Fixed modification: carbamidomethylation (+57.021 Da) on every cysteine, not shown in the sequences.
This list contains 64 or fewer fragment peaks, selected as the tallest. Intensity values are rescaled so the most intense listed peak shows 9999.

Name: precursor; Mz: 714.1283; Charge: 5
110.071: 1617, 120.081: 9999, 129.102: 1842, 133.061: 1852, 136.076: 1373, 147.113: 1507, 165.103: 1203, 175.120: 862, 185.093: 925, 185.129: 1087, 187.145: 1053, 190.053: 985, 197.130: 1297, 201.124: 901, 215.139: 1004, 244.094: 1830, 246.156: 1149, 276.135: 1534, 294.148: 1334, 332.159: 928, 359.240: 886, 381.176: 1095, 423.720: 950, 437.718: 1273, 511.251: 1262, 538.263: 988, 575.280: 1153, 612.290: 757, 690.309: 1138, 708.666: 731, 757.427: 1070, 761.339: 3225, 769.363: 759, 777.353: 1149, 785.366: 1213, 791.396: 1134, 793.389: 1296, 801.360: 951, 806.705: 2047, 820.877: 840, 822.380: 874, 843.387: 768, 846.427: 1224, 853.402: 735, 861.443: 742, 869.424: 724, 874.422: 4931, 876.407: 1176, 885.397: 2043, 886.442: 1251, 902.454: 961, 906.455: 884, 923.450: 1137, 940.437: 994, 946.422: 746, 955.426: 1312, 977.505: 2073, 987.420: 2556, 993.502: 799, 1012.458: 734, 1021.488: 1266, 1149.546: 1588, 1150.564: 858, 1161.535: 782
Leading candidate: FRCPEALFQPSFLGM(ox)ESCGIHETTFNSIM(ox)K 90%
Calculated mass: 3565.6139 Da
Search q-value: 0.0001
Order taken from the database: F1-E5, P10-L13, G14-M15, C18-I20, H21-I28
What each peak is: 110.071 imm. H; 120.081 imm. F; 129.102 y1-18; 147.113 y1; 185.093 PS internal; 185.129 AL internal; 201.124 SI internal; 276.135 FQ internal; 294.148 y2; 332.159 PSF internal; 381.176 b6(2+); 437.718 b7(2+); 511.251 b8(2+); 575.280 b9(2+); 612.290 y10(2+); 690.309 b5; 761.339 b6; 777.353 y13(2+); 806.705 y21(3+); 820.877 y14(2+); 846.427 a7; 853.402 y15-64(2+); 874.422 b7; 876.407 y15-18(2+); 885.397 y15(2+); 940.437 y8-17; 955.426 b16-17(2+); 987.420 y17(2+); 993.502 a8; 1021.488 b8; 1149.546 b9

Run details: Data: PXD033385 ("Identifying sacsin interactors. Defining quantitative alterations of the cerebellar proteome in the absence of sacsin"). The study covers Homo sapiens and Mus musculus. Experimental condition: strain: C57BL/6; material: cerebellum; genotype: Sacs knockout; extract: whole tissue lysate (8 M urea); method: Orbitrap Exploris 480. For digestion, trypsin was used. Note that fragmentation was by HCD.